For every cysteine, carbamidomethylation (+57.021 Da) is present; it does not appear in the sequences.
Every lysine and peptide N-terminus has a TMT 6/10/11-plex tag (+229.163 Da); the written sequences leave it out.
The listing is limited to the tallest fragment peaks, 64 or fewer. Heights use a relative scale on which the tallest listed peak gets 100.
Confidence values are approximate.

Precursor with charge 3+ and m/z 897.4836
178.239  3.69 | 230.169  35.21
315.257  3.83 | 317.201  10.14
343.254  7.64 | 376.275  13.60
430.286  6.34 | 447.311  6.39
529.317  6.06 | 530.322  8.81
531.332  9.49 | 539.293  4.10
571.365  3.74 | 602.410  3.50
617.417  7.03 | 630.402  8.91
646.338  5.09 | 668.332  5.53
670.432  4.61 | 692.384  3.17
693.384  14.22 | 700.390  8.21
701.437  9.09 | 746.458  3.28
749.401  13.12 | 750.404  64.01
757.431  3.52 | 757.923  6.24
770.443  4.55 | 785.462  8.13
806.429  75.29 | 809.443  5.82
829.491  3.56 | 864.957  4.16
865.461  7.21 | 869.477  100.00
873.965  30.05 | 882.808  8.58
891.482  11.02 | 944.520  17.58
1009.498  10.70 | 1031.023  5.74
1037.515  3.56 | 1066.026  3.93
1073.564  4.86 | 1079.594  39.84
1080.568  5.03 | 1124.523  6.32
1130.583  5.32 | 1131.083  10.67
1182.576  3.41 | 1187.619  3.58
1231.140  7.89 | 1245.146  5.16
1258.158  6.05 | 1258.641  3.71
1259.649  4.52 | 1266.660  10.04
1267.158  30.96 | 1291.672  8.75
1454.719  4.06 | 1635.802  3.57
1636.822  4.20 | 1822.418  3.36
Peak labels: y1 +K = 376.28, y2 +A = 447.31, y4 +GL = 617.42, y5 +E = 746.46, y8 +TTM = 1079.59, b1 +S = 317.20, b2 +I = 430.29, b3 +T = 531.33, b4 +V = 630.40, b5 +A = 701.44, b6 +Q = 829.49, b7 +D = 944.52, b8 +E = 1073.56, b9 +G = 1130.58, b11++ +IR = 700.39, y14-NH3++ = 864.96, a4 = 602.41, p-NH3+++ = 891.48, tag ion = 230.17, y14-NH3++ isotope = 865.46
Leading candidate: SITVAQDEGIRPNTTMEGLAK isolated at M+1 0.90
Mods: only the fixed ones
Monoisotopic mass: 2688.4522 Da
Intensity explained: 29%
Precursor neutral mass: 2689.429 Da (M+1 peak)
Stretches of unproven order: I10-R11, P12-N13, T14-M16, G18-L19

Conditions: Taxonomy: Felis catus. The sample: material: kidney cortex. Proteolytic enzyme: trypsin. Source instrument: Orbitrap Fusion Lumos.